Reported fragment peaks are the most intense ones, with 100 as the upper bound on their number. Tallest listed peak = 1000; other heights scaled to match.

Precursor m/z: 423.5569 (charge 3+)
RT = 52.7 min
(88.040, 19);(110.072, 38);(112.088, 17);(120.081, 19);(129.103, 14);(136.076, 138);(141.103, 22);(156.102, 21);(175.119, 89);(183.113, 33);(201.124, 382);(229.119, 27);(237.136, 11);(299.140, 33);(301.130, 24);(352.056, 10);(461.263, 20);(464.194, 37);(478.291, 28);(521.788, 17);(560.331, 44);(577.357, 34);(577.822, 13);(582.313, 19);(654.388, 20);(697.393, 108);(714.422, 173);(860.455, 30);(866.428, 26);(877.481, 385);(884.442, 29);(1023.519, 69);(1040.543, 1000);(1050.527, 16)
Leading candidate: DLYYHVFRR (high, 99%)
Chemical formula: C60H85N17O14
Share of listed intensity explained: 91%
Bond coverage: 6 of 8
Source protein: Serine/threonine-protein kinase mTOR (MTOR, P42345)
Protein positions: 2102-2110
Species: Homo sapiens
Order taken from the database: D1-L2, F7-R8
Peak assignments: 1040.543 [y7]; 877.481 [y6]; 201.124 [a2]; 714.422 [y5]; 136.076 [imm(Y)]; 697.393 [y5-NH3]; 175.119 [y1]; 1023.519 [y7-NH3]; 560.331 [y4-NH3]; 110.072 [imm(H)]; 464.194 [int. YYH]; 577.357 [y4]; 860.455 [y6-NH3]; 478.291 [y3]; 229.119 [b2]; 301.130 [int. YH]; 461.263 [y3-NH3]; 88.040 [a1]; 120.081 [imm(F)]; 112.088 [imm(R-NH3)]; 237.136 [int. HV]

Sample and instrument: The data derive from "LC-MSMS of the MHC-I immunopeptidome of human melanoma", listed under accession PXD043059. Species sampled: Homo sapiens. Recorded for this sample: extract: MHC class I immunoprecipitated peptides. No protease was added before measurement. Source instrument: orbitrap.